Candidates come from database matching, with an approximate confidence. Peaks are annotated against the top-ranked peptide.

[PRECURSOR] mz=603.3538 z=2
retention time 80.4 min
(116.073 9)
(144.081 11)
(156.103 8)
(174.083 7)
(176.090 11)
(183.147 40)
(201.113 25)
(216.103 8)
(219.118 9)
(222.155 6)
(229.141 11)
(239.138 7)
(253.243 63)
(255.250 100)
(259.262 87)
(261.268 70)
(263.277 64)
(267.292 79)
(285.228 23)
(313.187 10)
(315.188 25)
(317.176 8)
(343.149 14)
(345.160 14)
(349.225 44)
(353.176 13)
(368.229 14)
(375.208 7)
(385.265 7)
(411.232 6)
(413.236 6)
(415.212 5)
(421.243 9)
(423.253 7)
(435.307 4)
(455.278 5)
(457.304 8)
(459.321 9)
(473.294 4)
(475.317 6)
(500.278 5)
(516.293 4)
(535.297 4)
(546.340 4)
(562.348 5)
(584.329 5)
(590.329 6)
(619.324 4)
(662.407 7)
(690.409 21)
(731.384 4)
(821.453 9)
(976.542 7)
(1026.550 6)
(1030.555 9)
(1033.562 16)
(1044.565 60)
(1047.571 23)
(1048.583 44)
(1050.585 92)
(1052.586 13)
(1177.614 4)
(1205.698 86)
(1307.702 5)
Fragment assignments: 516.293 [y4]; 731.384 [y6]; 475.317 [b2]; 562.348 [b3]; 690.409 [b4]; 821.453 [b5]; 368.229 [y3-NH3]; 457.304 [b2-H2O]; 1205.698 [p]
Possible peptides:
1) [+304.2071]-GISQMPLR - 90%
PTMs: a TMTpro tag on the N-terminus; Elemental formula: C46[13C]7H93N13[15N]2O14S; Bonds covered: 4 of 7; Protein's organism: Cricetulus griseus; Neutral mass: 1204.693 Da; Stretches of unproven order: G1-I2, P6-R8

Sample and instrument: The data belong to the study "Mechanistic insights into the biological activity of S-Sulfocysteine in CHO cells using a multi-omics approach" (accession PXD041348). Sample from Cricetulus griseus. Sample conditions: run type: fraction series; strain: CHO-K1 GS; material: cells; extract: tryptic peptides, high pH reversed-phase fraction; fraction: fraction 3. Cleaved with trypsin. The instrument in this experiment was timsTOF Pro.